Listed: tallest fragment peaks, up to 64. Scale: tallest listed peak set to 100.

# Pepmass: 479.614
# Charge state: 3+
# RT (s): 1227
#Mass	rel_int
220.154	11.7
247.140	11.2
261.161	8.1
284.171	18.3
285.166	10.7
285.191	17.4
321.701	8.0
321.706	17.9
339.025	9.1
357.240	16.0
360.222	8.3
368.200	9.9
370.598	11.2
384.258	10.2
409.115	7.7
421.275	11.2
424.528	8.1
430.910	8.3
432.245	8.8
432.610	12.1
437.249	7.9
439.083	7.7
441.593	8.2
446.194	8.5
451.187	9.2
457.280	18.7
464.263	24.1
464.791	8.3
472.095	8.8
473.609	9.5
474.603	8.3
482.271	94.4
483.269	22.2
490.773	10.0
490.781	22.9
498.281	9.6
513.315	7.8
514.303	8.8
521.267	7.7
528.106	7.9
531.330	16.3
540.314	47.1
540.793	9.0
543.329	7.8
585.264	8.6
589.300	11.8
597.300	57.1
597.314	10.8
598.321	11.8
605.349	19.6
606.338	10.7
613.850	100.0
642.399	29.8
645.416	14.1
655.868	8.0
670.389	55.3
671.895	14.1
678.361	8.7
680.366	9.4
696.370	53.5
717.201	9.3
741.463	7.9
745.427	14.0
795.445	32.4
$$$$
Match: PIFVGKVVDPTHK - 50% / PLFVGKVVDPTHK - 50%
The I/L forms fit the peaks equally well.
Neutral mass: 1435.820 Da
Labelled peaks (best match): internal IF 261.161, y2 284.171, internal VGK 285.191, b6^2 321.701, internal VGKV 384.258, b4 457.280, y4-H2O 464.263, precursor-H2O^3 473.609, y4 482.271, y9^2 490.781, b5 514.303, y10^2 540.314, y5 597.300, y11^2 613.850, b6 642.399, y12^2 670.389, y6-H2O 678.361, y6 696.370, b7 741.463, y7 795.445

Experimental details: Sample origin: Mus musculus. Conditions of this sample: material: plasma; extract: endogenous peptide extract. Prep note: protease digestion skipped. Analysis was carried out on timsTOF HT.